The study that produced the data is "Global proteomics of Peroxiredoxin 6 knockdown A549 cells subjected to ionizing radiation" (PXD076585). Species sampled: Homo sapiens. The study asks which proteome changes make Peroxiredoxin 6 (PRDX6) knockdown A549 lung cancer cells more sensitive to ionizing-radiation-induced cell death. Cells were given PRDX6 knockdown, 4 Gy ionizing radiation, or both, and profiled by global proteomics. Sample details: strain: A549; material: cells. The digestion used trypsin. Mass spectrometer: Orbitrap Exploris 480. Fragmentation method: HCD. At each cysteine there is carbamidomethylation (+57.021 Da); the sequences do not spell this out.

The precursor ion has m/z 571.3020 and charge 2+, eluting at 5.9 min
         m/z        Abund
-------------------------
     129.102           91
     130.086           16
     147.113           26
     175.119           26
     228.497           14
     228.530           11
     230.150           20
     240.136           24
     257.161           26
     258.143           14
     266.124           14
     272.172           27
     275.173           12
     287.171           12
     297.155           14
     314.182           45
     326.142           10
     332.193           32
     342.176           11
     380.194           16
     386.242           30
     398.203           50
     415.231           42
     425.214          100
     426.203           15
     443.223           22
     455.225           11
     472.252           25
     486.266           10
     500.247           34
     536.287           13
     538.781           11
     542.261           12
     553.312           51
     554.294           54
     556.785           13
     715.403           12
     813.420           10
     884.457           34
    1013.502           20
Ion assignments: 129.102 is y1-H2O+; 130.086 is y1-NH3+; 147.113 is y1+; 230.150 is a2+; 240.136 is b2-H2O+; 257.161 is y3-H2O+; 258.143 is b2+; 275.173 is y3+; 415.231 is a5+; 425.214 is b5-H2O+; 426.203 is b5-NH3+; 443.223 is b5+; 472.252 is a6+; 486.266 is y6+; 500.247 is b6+; 813.420 is y11+; 884.457 is y12+; 1013.502 is y13+
Proposed peptide: KEAGGGGVGGPGAK
Match probability: 0.99
Runners-up: none
Modified residues: none
Calculated mass: 1140.5887 Da
Mass error: +0.6 ppm
Share of listed intensity explained: 52%
Bonds covered: 8 of 13
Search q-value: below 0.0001
Protein: SERPINE1 mRNA-binding protein 1 (SERBP1, Q8NC51)
Measured neutral mass: 1140.589 Da